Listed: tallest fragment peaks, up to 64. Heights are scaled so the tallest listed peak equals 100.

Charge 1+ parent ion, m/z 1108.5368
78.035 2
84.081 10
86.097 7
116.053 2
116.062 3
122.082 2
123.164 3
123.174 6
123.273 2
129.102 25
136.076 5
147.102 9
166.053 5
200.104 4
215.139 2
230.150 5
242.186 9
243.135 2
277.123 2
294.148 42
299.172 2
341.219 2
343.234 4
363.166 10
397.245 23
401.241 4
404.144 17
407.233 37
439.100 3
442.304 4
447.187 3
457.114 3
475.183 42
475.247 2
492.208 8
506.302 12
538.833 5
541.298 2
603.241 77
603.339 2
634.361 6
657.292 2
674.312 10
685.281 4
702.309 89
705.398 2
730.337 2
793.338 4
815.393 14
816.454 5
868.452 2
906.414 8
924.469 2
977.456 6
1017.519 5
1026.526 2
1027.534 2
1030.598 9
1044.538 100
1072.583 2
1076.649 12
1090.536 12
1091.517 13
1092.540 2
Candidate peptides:
- (-17.03)-QEYAQVIKM(+15.99) | secure, 99%
Modifications: cyclisation to pyroglutamate on the N-terminus and oxidation on M9; Molecular formula: C49H77N11O16S; Mass error: +2.2 ppm; Bond coverage: 7 of 8; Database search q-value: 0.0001; Neutral mass: 1107.530 Da; Order not fixed by the main ion series: Q1-E2
Interpreted peaks: 1044.538 parent-CH4SO | 702.309 b(6) | 603.241 b(5) | 294.148 y(2) | 475.183 b(4) | 407.233 y(3) | 404.144 b(3) | 815.393 b(7) | 1091.517 parent-NH3 | 506.302 y(4) | 674.312 a(6) | 363.166 int(YAQ) | 84.081 K-NH3 immonium | 242.186 int(IK) | 492.208 int(EYAQ) | 86.097 L/I immonium | 634.361 y(5) | 166.053 y(1) | 230.150 y(2)-CH4SO | 136.076 Y immonium | 200.104 int(AQ) | 442.304 y(4)-CH4SO | 343.234 y(3)-CH4SO | 685.281 b(6)-NH3 | 447.187 a(4) | 868.452 y(7) | 341.219 int(QVI) | 705.398 y(6) | 299.172 int(AQV)

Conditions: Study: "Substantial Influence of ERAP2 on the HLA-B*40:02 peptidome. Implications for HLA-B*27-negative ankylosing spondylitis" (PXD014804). Taxon: Homo sapiens. Conditions of this sample: strain: HMy2.C1R transfected with HLA-B*40:02; material: B lymphoblastoid cells; extract: HLA class I-bound peptides (W6/32 immunoaffinity, acid elution). The experiment did not involve protease digestion of the sample. Measured on Q Exactive (HCD).